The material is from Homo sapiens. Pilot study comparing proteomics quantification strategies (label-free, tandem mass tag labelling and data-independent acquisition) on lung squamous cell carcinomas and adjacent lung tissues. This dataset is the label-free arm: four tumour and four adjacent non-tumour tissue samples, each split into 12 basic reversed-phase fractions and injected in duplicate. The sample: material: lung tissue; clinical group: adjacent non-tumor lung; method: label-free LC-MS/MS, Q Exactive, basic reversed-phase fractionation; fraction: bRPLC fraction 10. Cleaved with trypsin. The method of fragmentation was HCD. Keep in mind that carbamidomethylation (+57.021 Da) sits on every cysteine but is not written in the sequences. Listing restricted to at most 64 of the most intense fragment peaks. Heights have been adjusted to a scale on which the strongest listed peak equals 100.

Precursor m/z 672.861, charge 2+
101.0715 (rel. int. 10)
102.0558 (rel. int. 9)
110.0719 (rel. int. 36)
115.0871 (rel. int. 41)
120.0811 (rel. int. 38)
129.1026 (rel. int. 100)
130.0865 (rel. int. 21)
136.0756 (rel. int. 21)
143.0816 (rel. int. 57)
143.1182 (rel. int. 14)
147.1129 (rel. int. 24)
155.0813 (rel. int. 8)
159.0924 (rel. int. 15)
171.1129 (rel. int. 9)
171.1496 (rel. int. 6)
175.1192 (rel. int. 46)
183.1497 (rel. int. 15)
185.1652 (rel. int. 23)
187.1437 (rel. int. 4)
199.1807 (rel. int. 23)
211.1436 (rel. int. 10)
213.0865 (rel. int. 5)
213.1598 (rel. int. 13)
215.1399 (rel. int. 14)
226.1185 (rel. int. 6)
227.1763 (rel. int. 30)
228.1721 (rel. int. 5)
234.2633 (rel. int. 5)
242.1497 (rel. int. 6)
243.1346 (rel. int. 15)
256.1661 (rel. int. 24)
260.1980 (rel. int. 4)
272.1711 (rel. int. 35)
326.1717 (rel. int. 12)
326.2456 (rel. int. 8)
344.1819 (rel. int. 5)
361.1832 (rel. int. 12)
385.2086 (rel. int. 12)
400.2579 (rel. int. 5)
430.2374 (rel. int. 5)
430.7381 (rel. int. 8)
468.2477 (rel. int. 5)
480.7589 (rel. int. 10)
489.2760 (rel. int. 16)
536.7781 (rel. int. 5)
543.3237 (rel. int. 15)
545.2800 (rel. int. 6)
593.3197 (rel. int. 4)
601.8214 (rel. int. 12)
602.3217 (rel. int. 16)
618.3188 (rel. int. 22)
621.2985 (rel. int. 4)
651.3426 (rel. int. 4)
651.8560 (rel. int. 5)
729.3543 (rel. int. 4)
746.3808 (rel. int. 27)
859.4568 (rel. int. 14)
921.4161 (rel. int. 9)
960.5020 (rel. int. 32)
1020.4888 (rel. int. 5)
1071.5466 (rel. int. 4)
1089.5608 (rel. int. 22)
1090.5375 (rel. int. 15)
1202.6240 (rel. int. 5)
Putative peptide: [Carbamyl]-VLETLQEKGER [secure]
Chemical formula: C56H97N17O21
Bond coverage: 9 of 10
Source protein: Glutamate--cysteine ligase catalytic subunit (GCLC, P48506)
Taxon: Homo sapiens
Order taken from the database: G9-E10
Assignments: immonium Q (101.0715), immonium E (102.0558), a1 (115.0871), b1 (143.0816), y1 (175.1192), a2 (228.1721), b2 (256.1661), int(LET-H2O) (326.1717), int(LET) (344.1819), y3 (361.1832), b3 (385.2086), y7²⁺ (430.2374), b4-H2O (468.2477), y8²⁺ (480.7589), y4 (489.2760), y9²⁺ (545.2800), y10²⁺ (601.8214), y10²⁺+i (602.3217), y5 (618.3188), y6-NH3 (729.3543), y6 (746.3808), y7 (859.4568), y8 (960.5020), y9-H2O (1071.5466), y9 (1089.5608), y10 (1202.6240)